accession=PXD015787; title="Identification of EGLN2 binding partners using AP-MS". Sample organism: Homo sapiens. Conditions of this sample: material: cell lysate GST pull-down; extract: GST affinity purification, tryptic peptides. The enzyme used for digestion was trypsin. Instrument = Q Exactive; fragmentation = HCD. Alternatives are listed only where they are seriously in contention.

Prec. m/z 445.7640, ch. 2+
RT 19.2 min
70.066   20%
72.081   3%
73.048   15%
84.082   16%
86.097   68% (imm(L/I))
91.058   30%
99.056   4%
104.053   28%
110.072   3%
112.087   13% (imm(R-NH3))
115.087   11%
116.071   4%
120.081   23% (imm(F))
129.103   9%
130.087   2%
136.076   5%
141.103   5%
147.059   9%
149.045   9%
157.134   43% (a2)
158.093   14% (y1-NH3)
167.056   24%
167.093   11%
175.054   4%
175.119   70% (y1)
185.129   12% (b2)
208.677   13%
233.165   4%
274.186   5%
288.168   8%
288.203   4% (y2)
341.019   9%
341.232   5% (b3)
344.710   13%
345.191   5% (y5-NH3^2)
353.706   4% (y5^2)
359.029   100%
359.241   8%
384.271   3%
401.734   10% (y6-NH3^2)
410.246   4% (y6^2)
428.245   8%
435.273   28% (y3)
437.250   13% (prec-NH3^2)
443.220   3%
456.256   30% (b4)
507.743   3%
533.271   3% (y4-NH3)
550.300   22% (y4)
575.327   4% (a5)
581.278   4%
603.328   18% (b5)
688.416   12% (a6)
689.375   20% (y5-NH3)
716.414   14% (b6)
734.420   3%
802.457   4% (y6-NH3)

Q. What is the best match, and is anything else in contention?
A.
- ALRDFLR | confident